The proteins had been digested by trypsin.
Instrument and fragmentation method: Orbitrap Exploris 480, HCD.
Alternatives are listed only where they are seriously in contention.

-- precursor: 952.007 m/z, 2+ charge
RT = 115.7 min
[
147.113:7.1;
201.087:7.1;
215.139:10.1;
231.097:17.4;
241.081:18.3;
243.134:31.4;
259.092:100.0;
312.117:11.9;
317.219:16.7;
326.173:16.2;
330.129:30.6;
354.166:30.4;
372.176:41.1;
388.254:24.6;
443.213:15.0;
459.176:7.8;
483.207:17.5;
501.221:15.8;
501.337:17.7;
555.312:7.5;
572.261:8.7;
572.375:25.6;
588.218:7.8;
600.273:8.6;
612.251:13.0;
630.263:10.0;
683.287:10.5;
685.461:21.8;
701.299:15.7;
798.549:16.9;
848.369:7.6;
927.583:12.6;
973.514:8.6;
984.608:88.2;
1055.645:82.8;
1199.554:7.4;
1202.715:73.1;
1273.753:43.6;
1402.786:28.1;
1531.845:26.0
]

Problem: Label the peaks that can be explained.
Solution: 147.113 is y1+ +K | 317.219 is y3+ +GL | 388.254 is y4+ +A | 501.337 is y5+ +L | 572.375 is y6+ +A | 685.461 is y7+ +I | 798.549 is y8+ +I | 927.583 is y9+ +E | 984.608 is y10+ +G | 1055.645 is y11+ +A | 1202.715 is y12+ +F | 1273.753 is y13+ +A | 1402.786 is y14+ +E | 1531.845 is y15+ +E | 259.092 is b2+ +EE | 372.176 is b3+ +I | 501.221 is b4+ +E | 630.263 is b5+ +E | 701.299 is b6+ +A | 848.369 is b7+ +F | 241.081 is b2-H2O+ | 354.166 is b3-H2O+ | 483.207 is b4-H2O+ | 612.251 is b5-H2O+ | 683.287 is b6-H2O+ | 231.097 is a2+ | 201.087 is internal EA | 215.139 is internal EI-CO | 243.134 is internal EI | 312.117 is internal EEA-H2O | 330.129 is internal EEA | 443.213 is internal IEEA

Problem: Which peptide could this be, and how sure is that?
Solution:
- EEIEEAFAGEIIALAGLK - very strong

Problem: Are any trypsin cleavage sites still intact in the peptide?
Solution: Missed cleavages: none.

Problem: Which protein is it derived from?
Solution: Elongation factor G (fusA, A1B023), residues 380 to 397.

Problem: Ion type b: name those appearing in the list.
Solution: b2, b3, b4, b5, b6 and b7.